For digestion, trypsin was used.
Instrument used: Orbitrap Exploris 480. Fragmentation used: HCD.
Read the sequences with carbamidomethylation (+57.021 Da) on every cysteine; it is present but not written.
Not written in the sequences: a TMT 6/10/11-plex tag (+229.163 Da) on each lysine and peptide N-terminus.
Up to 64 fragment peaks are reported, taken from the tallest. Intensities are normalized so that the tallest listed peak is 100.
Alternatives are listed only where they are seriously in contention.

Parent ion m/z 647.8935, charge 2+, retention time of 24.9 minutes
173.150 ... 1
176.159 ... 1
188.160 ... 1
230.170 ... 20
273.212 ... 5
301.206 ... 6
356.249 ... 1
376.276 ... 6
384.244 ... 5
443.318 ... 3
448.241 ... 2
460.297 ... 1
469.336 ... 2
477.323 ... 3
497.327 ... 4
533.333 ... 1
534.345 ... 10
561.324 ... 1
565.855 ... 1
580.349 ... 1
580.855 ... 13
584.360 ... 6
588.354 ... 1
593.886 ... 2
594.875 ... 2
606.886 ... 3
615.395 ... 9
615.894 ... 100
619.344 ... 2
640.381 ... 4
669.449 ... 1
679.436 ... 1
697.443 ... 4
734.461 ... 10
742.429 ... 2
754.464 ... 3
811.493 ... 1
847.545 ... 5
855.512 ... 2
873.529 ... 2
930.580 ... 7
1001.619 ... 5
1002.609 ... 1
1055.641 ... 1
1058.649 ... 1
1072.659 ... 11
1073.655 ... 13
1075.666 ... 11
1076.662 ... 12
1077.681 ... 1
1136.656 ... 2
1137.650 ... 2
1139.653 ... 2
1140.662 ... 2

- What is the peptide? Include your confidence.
  AM[Oxidation]LSLGTK (0.99)

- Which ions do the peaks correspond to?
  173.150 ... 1 none
176.159 ... 1 none
188.160 ... 1 none
230.170 ... 20 tag ion
273.212 ... 5 a1+
301.206 ... 6 b1+
356.249 ... 1 none
376.276 ... 6 y1+
384.244 ... 5 b2-CH4SO+
443.318 ... 3 none
448.241 ... 2 b2+
460.297 ... 1 y2-NH3+
469.336 ... 2 none
477.323 ... 3 y2+
497.327 ... 4 b3-CH4SO+
533.333 ... 1 a3+
534.345 ... 10 y3+
561.324 ... 1 b3+
565.855 ... 1 none
580.349 ... 1 none
580.855 ... 13 none
584.360 ... 6 b4-CH4SO+
588.354 ... 1 none
593.886 ... 2 none
594.875 ... 2 none
606.886 ... 3 none
615.395 ... 9 none
615.894 ... 100 p-CH4SO++
619.344 ... 2 none
640.381 ... 4 none
669.449 ... 1 none
679.436 ... 1 none
697.443 ... 4 b5-CH4SO+
734.461 ... 10 y5+
742.429 ... 2 none
754.464 ... 3 b6-CH4SO+
811.493 ... 1 none
847.545 ... 5 y6+
855.512 ... 2 b7-CH4SO+
873.529 ... 2 none
930.580 ... 7 y7-CH4SO+
1001.619 ... 5 none
1002.609 ... 1 none
1055.641 ... 1 none
1058.649 ... 1 none
1072.659 ... 11 none
1073.655 ... 13 none
1075.666 ... 11 none
1076.662 ... 12 none
1077.681 ... 1 none
1136.656 ... 2 none
1137.650 ... 2 none
1139.653 ... 2 none
1140.662 ... 2 none

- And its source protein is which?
  Alpha-1-antitrypsin (SERPINA1, P01009), residues 86 to 93 (other genes whose proteins hold it: 1).

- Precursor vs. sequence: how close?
  From the calculated m/z, 647.8939, an error of -0.6 ppm follows.

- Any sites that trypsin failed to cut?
  There are none.

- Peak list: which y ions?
  y1, y2, y3, y5 and y6.